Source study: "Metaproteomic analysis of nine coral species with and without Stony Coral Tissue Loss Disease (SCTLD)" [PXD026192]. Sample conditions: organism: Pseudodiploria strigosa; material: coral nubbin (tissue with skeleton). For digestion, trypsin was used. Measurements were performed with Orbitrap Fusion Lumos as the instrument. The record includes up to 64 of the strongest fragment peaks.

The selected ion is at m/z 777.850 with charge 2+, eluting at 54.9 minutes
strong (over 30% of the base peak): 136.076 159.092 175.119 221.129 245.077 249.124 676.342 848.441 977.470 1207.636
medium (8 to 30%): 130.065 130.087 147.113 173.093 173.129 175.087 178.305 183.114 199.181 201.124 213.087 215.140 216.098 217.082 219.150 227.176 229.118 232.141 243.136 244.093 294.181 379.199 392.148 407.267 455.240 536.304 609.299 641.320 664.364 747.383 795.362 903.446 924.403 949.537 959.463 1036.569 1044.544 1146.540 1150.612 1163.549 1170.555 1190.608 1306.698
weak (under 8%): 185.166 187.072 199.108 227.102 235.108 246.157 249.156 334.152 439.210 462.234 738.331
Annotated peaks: 676.342 y6; 977.470 y9; 245.077 b2; 159.092 W immonium; 175.119 y1; 1163.549 y10; 747.383 y7; 217.082 a2; 392.148 b3; 959.463 y9-H2O; 232.141 y2
Candidate peptides: {"DEFWETAPAFEGR": "99%"}
Elemental formula: C71H95N17O23
Calculated monoisotopic mass: 1553.6787 Da
Share of listed intensity explained: 25%
Cleavages seen: 7 of 12
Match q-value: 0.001